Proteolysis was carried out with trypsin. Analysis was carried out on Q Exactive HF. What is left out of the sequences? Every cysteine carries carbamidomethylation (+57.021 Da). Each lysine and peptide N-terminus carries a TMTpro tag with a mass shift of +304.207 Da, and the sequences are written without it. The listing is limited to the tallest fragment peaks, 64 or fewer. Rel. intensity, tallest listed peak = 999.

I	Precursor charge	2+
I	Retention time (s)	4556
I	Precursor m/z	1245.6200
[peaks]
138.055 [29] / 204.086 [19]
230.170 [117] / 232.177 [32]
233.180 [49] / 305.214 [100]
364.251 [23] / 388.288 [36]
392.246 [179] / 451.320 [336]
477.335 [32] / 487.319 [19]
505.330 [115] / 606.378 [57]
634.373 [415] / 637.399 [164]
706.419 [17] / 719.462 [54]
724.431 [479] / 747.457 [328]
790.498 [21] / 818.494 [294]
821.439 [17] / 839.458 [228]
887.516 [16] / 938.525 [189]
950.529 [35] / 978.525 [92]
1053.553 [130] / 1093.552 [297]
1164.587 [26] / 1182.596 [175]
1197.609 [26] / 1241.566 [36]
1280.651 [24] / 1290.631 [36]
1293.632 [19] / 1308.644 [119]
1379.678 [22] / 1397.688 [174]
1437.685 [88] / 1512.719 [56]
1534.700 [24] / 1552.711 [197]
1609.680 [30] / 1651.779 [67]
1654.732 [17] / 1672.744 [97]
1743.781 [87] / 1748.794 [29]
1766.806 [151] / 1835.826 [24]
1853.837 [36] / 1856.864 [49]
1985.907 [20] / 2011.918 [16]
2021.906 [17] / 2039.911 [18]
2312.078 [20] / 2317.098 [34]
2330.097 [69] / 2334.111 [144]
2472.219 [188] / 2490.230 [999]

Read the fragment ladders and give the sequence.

In neutral form, the 2+ precursor at m/z 1245.6200 has a mass of 2489.225 Da.

y series, read from the C-terminus, starting from water plus a proton (19.018):
y1 451.320: +432.302 = K(+304.21)
y2 637.399: +186.079 = W
y3 724.431: +87.032 = S
y4 839.458: +115.027 = D
y5 938.525: +99.067 = V
y6 1053.553: +115.028 = D
y7 1182.596: +129.043 = E
y9 1397.688: +215.092 = a gap that fits N + T, or Q + S (order open)
y10 1512.719: +115.031 = D
y11 1672.744: +160.025 = C(+57.02)
y12 1743.781: +71.037 = A
y13 1856.864: +113.083 = L/I
y14 1985.907: +129.043 = E
Mass difference, last y ion to MH+: 504.33 = a gap that fits L/I + S, or T + V, after taking off the terminal +304.21 (order open)

The b ladder begins at 1.007 (a proton) and is read from the N-terminus:
b1 392.246: +391.239 = S with the terminal +304.21
b2 505.330: +113.084 = L/I
b3 634.373: +129.043 = E
b4 747.457: +113.084 = L/I
b5 818.494: +71.037 = A
b6 978.525: +160.031 = C(+57.02)
b7 1093.552: +115.027 = D
b9 1308.644: +215.092 = a gap that fits N + T, or Q + S (order open)
b10 1437.685: +129.041 = E
b11 1552.711: +115.026 = D
b12 1651.779: +99.068 = V
b13 1766.806: +115.027 = D
b14 1853.837: +87.031 = S
b15 2039.911: +186.074 = W
Final b -> MH+ less water: 432.31 = K(+304.21)

Combined: SLELACD<215.092>EDVDSWK. These steps give only the mass of each gap. Each L may be isoleucine.

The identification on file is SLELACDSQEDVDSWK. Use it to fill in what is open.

215.092 Da is SQ, whose residues add up to 215.091.
The peptide's calculated mass is 2489.224 Da.

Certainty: very high
Peak labels:
305.214,tag ion
364.251,a(1)
392.246,b(1)
451.320,y(1)
477.335,a(2)
487.319,b(2)-H2O
505.330,b(2)
606.378,a(3)
634.373,b(3)
637.399,y(2)
706.419,y(3)-H2O
719.462,a(4)
724.431,y(3)
747.457,b(4)
790.498,a(5)
818.494,b(5)
821.439,y(4)-H2O
839.458,y(4)
938.525,y(5)
950.529,a(6)
978.525,b(6)
1053.553,y(6)
1093.552,b(7)
1164.587,y(7)-H2O
1182.596,y(7)
1280.651,a(9)
1290.631,b(9)-H2O
1293.632,y(8)-NH3
1308.644,b(9)
1379.678,y(9)-H2O
1397.688,y(9)
1437.685,b(10)
1512.719,y(10)
1534.700,b(11)-H2O
1552.711,b(11)
1651.779,b(12)
1654.732,y(11)-H2O
1672.744,y(11)
1743.781,y(12)
1748.794,b(13)-H2O
1766.806,b(13)
1835.826,b(14)-H2O
1853.837,b(14)
1856.864,y(13)
1985.907,y(14)
2011.918,a(15)
2021.906,b(15)-H2O
2039.911,b(15)
2490.230,prec